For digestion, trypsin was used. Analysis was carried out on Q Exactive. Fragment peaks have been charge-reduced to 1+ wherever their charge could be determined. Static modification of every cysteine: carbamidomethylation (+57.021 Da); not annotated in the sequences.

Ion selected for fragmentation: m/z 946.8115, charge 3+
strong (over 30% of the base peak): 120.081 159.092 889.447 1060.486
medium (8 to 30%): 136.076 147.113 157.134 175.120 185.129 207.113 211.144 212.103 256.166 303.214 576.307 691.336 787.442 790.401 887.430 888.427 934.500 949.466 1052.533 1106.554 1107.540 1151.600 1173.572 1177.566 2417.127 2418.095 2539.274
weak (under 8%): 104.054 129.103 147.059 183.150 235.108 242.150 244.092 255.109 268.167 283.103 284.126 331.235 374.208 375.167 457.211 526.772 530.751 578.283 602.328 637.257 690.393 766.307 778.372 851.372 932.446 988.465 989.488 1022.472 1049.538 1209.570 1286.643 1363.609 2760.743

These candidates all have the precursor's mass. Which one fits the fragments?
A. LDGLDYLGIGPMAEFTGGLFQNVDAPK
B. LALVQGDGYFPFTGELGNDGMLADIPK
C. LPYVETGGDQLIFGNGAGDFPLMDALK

It is C, LPYVETGGDQLIFGNGAGDFPLMDALK. Matched b and y ions per candidate: 2 for A, 3 for B and 14 for C.

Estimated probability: 90%
Ion assignments: Imm-M (104.05), Imm-F (120.08), y1-H2O (129.10), Imm-Y (136.08), y1 (147.11), a2 (183.15), b2 (211.14), internal-AGD (244.09), y3 (331.24), b3 (374.21), internal-PLMD (457.21), b5 (602.33), y6 (690.39), y7 (787.44), b9 (932.45), y8 (934.50), y9 (1049.54), b10 (1060.49), y10 (1106.55), b11 (1173.57), b12 (1286.64)